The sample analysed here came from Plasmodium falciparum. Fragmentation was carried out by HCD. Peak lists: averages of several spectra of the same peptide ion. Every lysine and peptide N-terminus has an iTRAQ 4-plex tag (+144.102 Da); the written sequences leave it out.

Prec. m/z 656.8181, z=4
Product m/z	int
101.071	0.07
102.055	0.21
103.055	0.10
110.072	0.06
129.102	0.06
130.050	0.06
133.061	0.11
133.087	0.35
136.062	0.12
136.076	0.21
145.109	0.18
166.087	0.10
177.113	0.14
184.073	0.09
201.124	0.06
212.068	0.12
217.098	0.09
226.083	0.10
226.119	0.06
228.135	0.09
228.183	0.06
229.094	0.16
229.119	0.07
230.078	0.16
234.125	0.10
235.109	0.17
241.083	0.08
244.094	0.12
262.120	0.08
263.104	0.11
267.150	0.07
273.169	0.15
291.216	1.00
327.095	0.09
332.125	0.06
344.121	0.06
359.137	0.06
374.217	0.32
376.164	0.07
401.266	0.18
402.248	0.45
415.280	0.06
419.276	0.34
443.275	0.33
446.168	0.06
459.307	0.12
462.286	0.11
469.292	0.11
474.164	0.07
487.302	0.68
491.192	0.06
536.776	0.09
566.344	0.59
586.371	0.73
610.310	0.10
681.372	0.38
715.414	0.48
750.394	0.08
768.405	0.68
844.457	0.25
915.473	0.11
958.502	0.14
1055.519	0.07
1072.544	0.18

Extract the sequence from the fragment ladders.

The precursor is at m/z 656.8181, its charge is 4+, and its neutral mass is 2623.243 Da.

Reading the y ions from the C-terminus, with water plus a proton (19.018) as the start:
y1 291.216: +272.198 = K(+144.10)
y2 419.276: +128.060 = Q
y3 566.344: +147.068 = F
y4 681.372: +115.028 = D
y5 768.405: +87.033 = S
y6 915.473: +147.068 = F
From: last y ion; to: whole peptide (MH+); difference: 1708.78 = unidentified residues

From a start of one proton (1.007), the b ions read from the N-terminal end:
b1 273.169: +272.162 = Q with the terminal +144.10
b2 374.217: +101.048 = T
b3 487.302: +113.085 = L/I
b4 586.371: +99.069 = V
b5 715.414: +129.043 = E
b6 844.457: +129.043 = E
b7 958.502: +114.045 = N
b8 1072.544: +114.042 = N

Given the precursor mass, the b ion at 1072.544 and the y ion at 915.473 break bonds that are 637.24 apart: unidentified residues

These singly charged ions give only part of the sequence: QTLVEENN<gap 637.24>FSDFQK. L = Leu or Ile.

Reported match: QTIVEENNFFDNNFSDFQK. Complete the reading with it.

637.24 = FFDNN (calculated 637.250)
The peptide's calculated mass is 2623.243 Da.

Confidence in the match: secure, 99%
Fragment annotation:
* 101.07 = imm Q
* 102.06 = imm E
* 145.11 = intact tag
* 201.12 = int(VE-CO)
* 217.10 = int(FS-H2O)
* 226.08 = int(EN-H2O)
* 229.09 = int(NN)
* 229.12 = int(VE)
* 230.08 = int(DN)
* 234.13 = int(NF-CO)
* 235.11 = int(FS)
* 244.09 = int(EN)
* 262.12 = int(NF)
* 263.10 = int(FD)
* 273.17 = b(1)
* 291.22 = y(1)
* 344.12 = int(DNN)
* 374.22 = b(2)
* 376.16 = int(NNF)
* 401.27 = y(2)-H2O
* 402.25 = y(2)-NH3
* 419.28 = y(2)
* 459.31 = a(3)
* 469.29 = b(3)-H2O
* 487.30 = b(3)
* 491.19 = int(FDNN)
* 566.34 = y(3)
* 586.37 = b(4)
* 681.37 = y(4)
* 715.41 = b(5)
* 750.39 = y(5)-H2O
* 768.41 = y(5)
* 844.46 = b(6)
* 915.47 = y(6)
* 958.50 = b(7)
* 1055.52 = b(8)-NH3
* 1072.54 = b(8)